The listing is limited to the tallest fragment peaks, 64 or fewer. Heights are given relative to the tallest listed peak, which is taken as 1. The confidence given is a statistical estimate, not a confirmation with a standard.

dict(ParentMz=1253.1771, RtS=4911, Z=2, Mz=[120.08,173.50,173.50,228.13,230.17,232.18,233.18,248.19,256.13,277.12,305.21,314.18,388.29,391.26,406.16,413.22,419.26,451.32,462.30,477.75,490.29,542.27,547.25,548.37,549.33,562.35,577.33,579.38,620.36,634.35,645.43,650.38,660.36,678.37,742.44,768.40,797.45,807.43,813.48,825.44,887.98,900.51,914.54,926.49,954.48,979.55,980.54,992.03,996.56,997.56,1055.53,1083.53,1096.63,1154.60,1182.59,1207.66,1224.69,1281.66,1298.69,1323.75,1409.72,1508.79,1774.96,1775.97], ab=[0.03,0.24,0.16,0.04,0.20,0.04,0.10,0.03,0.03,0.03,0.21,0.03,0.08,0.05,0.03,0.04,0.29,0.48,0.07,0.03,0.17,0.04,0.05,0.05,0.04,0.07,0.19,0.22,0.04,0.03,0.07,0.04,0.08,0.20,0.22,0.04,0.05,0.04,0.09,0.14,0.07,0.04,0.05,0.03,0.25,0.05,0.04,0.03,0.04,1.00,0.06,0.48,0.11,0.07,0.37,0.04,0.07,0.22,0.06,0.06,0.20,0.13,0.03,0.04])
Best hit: [TMTpro]-NASTFEEVVQVPSAYQK[TMTpro]
Estimated confidence: almost certain
Cleavages seen: 16 of 16 | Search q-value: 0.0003 | Neutral mass: 2504.340 Da | Stretches of unproven order: none
Identified fragments:
997.56,y6
451.32,y1
1083.53,b7
1182.59,b8
419.26,b1
954.48,b6
579.38,y2
742.44,y3
1281.66,b9
305.21,tag ion
1409.72,b10
678.37,b4
577.33,b3
490.29,b2
825.44,b5
1508.79,b11
1096.63,y7
813.48,y4
660.36,b4-18
462.30,a2
562.35,y2-17
1224.69,y8
1154.60,a8
1055.53,a7
1323.75,y9
391.26,a1
547.25,internal PSAYQ
797.45,a5
979.55,y6-18
1207.66,y8-17
228.13,internal VQ
900.51,y5
549.33,a3
980.54,y6-17
650.38,a4
807.43,b5-18
926.49,a6
406.16,internal FEE
256.13,internal PSA
120.08,F immonium
277.12,internal FE

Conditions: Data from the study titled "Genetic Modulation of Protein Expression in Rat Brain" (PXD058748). In terms of species, the sample is from Rattus norvegicus. The sample: material: whole brain. Digestion protease: trypsin. Precursors were fragmented using HCD; instrument: Orbitrap Fusion.